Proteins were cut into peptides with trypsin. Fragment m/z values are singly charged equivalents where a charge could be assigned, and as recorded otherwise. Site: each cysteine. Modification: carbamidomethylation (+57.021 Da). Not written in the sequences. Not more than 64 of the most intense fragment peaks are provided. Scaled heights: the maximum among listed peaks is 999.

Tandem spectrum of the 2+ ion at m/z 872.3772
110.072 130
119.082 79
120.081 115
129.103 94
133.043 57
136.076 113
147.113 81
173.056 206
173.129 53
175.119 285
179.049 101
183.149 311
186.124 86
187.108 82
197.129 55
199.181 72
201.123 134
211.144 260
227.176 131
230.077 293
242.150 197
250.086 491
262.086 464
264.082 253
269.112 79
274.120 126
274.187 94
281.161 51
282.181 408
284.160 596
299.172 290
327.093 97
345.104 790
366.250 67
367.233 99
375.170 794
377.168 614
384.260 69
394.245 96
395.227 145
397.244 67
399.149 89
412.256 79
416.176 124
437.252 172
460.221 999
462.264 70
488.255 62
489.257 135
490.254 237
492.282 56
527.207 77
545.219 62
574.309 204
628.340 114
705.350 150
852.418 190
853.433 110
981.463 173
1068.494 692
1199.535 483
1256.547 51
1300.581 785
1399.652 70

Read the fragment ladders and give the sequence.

The precursor sits at m/z 872.3772 with charge 2+, so the neutral mass is 1742.740 Da.

y ions, from the C-terminus, starting at water plus a proton (19.018):
y1 175.119: +156.101 = R
y2 274.187: +99.068 = V
y3 437.252: +163.065 = Y
y4 574.309: +137.057 = H
y5 705.350: +131.041 = M
y6 852.418: +147.068 = F
y7 981.463: +129.045 = E
y8 1068.494: +87.031 = S
y9 1199.535: +131.041 = M
y10 1300.581: +101.046 = T
y11 1399.652: +99.071 = V
Spacing between the final y ion and MH+: 344.10 = residues left unassigned

b series, N-terminal residue first, counted from a proton (1.007):
b2 173.056: +172.049 = maybe D + G; order not shown
b3 230.077: +57.021 = G
b4 345.104: +115.027 = D
b6 545.219: +200.115 = maybe L/I + S, or T + V; order not shown

Combined: {172.049}GDVTMSEFMHYVR. These steps give only the mass of each gap.

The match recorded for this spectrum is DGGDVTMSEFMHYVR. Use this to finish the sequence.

172.049 Da is DG, whose residues add up to 172.048.
Calculated mass 1742.739 Da; observed 1742.740 Da.

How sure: 99%
Annotated peaks: b4 345.104, y10 1300.581, y8 1068.494, y9 1199.535, b3 230.077, y1 175.119, b2 173.056, y4 574.309, y6 852.418, y7 981.463, y3 437.252, y5 705.350, imm. H 110.072, FMH internal 416.176, imm. F 120.081, imm. Y 136.076, b4-H2O 327.093, y2 274.187, b6-H2O 527.207, y11 1399.652, b6 545.219